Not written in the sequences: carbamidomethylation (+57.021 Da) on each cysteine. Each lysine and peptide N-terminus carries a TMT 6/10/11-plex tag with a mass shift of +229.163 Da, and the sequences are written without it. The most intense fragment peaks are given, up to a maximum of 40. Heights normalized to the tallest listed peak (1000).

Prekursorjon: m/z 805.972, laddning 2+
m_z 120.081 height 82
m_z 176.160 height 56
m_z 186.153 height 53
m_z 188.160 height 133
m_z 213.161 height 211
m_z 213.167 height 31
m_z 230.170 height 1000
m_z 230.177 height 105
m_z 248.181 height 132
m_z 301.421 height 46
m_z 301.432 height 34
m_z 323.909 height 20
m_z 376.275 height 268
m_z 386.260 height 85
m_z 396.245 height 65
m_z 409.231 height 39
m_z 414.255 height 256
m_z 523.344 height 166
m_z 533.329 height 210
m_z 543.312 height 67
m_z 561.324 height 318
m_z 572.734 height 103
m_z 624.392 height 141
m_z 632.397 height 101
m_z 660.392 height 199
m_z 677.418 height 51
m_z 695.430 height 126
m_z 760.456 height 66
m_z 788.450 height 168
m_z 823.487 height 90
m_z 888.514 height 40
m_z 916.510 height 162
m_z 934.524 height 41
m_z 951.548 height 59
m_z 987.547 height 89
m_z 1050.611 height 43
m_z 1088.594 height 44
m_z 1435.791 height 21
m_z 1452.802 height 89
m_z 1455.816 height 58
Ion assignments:
- 376.275: y1
- 523.344: y2
- 624.392: y3
- 695.430: y4
- 823.487: y5
- 951.548: y6
- 1050.611: y7
- 414.255: b2
- 561.324: b3
- 660.392: b4
- 788.450: b5
- 916.510: b6
- 987.547: b7
- 1088.594: b8
- 677.418: y4-H2O
- 934.524: y6-NH3
- 396.245: b2-H2O
- 543.312: b3-H2O
- 386.260: a2
- 533.329: a3
- 632.397: a4
- 760.456: a5
- 888.514: a6
- 120.081: imm. F
- 230.170: tag ion
Shortlist:
1) PSFVQQATFK: 0.99
Modifications: only the fixed ones
Formula: C70[13C]8H121N15[15N]2O19
Protein: Transcription factor HIVEP2 (Hivep2, Q3UHF7)
Residues: 1641-1650
Taxon: Mus musculus
Measured neutral mass: 1609.929 Da

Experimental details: The analysed material came from Mus musculus. Conditions of this sample: run type: fraction series; material: hippocampus; time: 12 months of age; extract: RIPA-insoluble fraction (8 M urea, 2% SDS); tmt mix: wild type and N40K transgenic; fraction: 29. Protease for the digest: trypsin. Spectra from Q Exactive HF, fragmentation method HCD.